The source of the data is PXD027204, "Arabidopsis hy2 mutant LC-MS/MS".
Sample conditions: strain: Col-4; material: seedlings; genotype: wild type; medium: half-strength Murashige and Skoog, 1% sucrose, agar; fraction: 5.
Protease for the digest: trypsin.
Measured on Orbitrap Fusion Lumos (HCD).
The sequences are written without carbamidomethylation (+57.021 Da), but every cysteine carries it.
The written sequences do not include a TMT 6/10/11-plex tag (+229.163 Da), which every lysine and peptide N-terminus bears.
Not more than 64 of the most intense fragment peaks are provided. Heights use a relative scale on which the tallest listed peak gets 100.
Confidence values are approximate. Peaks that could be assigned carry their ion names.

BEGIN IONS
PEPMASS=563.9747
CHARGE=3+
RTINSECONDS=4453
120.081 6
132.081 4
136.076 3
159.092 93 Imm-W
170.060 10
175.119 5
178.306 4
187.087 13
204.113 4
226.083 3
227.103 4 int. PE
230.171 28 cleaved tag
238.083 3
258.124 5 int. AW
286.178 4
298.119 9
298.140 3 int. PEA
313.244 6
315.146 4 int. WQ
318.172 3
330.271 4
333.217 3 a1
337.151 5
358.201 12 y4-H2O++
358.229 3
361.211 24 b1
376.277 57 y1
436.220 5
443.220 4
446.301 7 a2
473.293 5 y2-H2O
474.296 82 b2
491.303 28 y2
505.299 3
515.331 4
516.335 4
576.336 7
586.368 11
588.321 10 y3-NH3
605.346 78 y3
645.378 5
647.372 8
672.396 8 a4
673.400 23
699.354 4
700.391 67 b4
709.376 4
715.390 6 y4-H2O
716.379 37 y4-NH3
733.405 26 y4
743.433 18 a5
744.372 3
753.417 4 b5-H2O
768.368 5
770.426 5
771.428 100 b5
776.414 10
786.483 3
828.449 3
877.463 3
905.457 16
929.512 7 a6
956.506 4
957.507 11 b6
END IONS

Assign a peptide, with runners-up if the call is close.
MIPEAWQNDK
Certainty: very high, 99%